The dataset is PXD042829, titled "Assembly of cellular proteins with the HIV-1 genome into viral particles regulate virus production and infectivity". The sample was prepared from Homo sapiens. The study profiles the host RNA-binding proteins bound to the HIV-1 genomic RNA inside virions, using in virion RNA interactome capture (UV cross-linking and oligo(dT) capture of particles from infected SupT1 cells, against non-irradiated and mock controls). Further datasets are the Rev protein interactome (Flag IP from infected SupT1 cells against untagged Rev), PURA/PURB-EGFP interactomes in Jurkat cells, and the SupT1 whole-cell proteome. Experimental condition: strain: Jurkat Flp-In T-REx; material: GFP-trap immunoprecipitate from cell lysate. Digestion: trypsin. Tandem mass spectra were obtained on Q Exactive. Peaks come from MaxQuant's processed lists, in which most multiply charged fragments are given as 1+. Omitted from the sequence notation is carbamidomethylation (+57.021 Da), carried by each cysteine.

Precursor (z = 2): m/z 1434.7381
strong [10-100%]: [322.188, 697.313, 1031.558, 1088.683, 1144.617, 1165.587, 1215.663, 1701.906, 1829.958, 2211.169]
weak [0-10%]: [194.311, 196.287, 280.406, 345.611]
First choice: GGGGFGAGPGPGGLQSGQTIALPAQ(+0.98)GLIEFR (confidence 0.55)
Measured neutral mass: 2867.462 Da
Fragment ions:
  322.188 y2
  697.313 b10-H2O
  1031.558 y9
  1144.617 y10
  1215.663 y11
  1701.906 y16
  1829.958 y17
  2211.169 y22